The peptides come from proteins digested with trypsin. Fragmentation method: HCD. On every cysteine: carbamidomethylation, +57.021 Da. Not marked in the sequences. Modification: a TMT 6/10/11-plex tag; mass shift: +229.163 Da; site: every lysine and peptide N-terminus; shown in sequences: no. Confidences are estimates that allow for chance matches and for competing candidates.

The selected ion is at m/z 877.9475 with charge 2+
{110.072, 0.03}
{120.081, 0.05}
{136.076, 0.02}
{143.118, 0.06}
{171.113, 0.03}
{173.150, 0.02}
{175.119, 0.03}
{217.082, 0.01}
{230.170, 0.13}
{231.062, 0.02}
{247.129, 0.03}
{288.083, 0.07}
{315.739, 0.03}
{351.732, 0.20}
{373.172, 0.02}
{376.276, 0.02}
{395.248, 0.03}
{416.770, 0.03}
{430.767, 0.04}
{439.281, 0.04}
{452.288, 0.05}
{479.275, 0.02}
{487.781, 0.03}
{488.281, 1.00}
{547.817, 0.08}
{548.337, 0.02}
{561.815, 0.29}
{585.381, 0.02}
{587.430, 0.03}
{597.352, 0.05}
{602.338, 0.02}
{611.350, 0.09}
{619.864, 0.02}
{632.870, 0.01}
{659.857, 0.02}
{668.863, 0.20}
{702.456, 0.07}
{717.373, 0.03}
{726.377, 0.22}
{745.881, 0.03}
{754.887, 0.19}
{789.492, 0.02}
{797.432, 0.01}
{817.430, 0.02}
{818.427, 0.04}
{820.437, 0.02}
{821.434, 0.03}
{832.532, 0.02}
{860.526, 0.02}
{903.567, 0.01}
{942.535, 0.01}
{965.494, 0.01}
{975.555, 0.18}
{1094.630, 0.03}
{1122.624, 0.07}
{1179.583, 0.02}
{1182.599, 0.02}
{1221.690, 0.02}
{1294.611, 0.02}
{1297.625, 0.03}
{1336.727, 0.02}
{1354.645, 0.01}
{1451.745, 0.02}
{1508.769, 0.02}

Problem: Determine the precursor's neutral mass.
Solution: Mass (neutral) 1753.880 Da, computed as (m/z − 1.00728) × 2.

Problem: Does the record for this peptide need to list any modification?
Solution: None to report.

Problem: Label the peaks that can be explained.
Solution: F immonium 120.081 | intact tag 230.170 | y2 247.129 | int DDG 288.083 | b6^2 561.815 | b1 587.430 | b7-H2O^2 602.338 | b7^2 611.350 | b8-H2O^2 659.857 | b8^2 668.863 | b2 702.456 | b9-H2O^2 717.373 | b9^2 726.377 | b10-H2O^2 745.881 | b10^2 754.887 | b3 789.492 | a4 832.532 | b4 860.526 | b5 975.555 | a6 1094.630 | b6 1122.624 | b7 1221.690 | b8 1336.727 | b9 1451.745 | b10 1508.769

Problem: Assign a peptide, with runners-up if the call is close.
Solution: KDSADFVDDGLD (0.99)